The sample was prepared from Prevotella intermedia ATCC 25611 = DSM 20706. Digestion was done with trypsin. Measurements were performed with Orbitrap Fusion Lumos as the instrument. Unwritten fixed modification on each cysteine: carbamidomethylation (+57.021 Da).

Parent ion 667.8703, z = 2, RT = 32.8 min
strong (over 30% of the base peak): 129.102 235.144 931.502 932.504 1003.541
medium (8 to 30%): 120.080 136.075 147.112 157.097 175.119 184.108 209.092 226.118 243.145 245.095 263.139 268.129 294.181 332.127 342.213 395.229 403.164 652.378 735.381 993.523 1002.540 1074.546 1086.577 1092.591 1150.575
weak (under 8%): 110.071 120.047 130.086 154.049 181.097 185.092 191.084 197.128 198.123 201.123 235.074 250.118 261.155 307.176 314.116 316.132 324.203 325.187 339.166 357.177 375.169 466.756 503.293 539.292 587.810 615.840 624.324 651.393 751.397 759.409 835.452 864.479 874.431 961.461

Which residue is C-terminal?
It is lysine (K).

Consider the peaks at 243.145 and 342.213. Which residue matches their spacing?
Taking the difference yields 99.068, in agreement with valine (V), residue mass 99.068.

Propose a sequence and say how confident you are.
NKVEIDQLTFK
Probability correct: 0.99

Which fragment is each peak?
147.112: y_1
294.181: y_2
395.229: y_3
751.397: y_6
864.479: y_7
993.523: y_8
1092.591: y_9
243.145: b_2
342.213: b_3
129.102: y_1-H2O
130.086: y_1-NH3
226.118: b_2-NH3
324.203: b_3-H2O
325.187: b_3-NH3
357.177: int. IDQ
120.080: imm. F
Likely co-fragmented peptide: SPM(+15.99)APVTMGLASR (2+, m/z 667.33): y_1 175.119, b_2 185.092, b_3 332.127, b_4 403.164, y_5 503.293, y_7 735.381, y_9 931.502, y_10 1002.540